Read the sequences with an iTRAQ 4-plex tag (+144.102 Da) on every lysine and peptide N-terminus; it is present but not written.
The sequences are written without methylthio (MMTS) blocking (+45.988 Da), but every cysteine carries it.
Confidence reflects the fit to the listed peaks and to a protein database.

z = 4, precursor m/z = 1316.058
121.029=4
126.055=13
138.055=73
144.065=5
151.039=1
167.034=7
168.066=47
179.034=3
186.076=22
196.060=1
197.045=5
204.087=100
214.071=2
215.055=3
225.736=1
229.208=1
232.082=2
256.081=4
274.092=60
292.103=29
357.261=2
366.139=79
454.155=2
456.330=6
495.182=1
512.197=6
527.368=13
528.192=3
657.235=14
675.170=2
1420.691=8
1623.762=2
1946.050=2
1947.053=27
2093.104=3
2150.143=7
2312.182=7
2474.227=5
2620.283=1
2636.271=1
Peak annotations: b2 = 357.261 | b3 = 456.330 | b4 = 527.368 | HexNAc fragment oxonium = 138.055 | HexNAc fragment oxonium = 144.065 | HexNAc-2H2O oxonium = 168.066 | HexNAc-H2O oxonium = 186.076 | HexNAc oxonium = 204.087 | NeuAc-H2O oxonium = 274.092 | NeuAc oxonium = 292.103 | HexHexNAc oxonium = 366.139 | Hex2HexNAc oxonium = 528.192 | HexHexNAcNeuAc oxonium = 657.235 | Y1 = 1947.053 | Y2 = 2150.143 | Y3 = 2312.182 | Y4 = 2474.227 | Y5 = 2636.271
Peptide matches: {"VLVAPPSEEANTTK with an N-glycan of about 3517 Da, composition not settled": 0.90}
Observed mass: 5260.203 Da

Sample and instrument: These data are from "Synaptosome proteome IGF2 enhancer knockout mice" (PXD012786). Taxonomy: Mus musculus. Conditions of this sample: strain: 129S1 background; material: striatal synaptosomes; itraq channels: wild type and Igf2 enhancer knockout striatum pools. The protease here was trypsin. Run on Q Exactive.